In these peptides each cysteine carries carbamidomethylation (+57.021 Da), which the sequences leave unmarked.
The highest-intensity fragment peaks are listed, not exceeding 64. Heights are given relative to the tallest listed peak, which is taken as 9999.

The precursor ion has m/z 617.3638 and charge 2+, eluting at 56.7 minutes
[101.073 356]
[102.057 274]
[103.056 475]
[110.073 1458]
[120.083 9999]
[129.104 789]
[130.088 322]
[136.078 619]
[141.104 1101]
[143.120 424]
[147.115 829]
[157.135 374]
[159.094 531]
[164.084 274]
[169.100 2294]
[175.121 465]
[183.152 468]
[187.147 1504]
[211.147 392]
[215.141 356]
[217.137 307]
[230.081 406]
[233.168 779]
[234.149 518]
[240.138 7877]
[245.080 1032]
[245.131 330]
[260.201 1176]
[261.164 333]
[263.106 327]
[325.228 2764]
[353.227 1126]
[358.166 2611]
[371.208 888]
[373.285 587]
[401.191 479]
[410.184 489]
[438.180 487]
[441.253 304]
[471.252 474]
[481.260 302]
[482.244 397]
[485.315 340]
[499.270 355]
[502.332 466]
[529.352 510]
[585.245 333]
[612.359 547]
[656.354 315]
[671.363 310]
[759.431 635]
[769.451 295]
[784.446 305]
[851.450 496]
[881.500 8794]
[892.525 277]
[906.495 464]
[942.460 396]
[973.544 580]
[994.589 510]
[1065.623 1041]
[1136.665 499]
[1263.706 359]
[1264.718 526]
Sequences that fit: {"PAAIPLYFVSR": "confident, 99%"}
Precursor mass error: +17.3 ppm
Share of listed intensity explained: 60%
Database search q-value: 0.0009
Protein's organism: Brochothrix thermosphacta
Observed mass: 1232.713 Da
Peak annotations: 120.083 -> immonium F, 136.078 -> immonium Y, 141.104 -> a2, 169.100 -> b2, 175.121 -> y1, 183.152 -> internal IP-CO, 211.147 -> internal IP, 240.138 -> b3, 245.131 -> y2-NH3, 325.228 -> a4, 353.227 -> b4, 441.253 -> y7 2+, 671.363 -> y5, 784.446 -> y6, 881.500 -> y7, 994.589 -> y8, 1065.623 -> y9, 1136.665 -> y10

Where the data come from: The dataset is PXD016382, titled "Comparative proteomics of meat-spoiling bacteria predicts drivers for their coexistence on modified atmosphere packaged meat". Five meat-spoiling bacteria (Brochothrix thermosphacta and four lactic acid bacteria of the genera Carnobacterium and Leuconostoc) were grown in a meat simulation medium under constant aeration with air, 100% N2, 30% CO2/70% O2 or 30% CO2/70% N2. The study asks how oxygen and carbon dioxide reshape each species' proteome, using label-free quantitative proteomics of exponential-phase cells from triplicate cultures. Experimental condition: material: bacterial cells; medium: meat simulation medium; time: exponential growth phase. Digestion of the proteins employed trypsin. MS instrument: Q Exactive HF-X | fragmentation: HCD.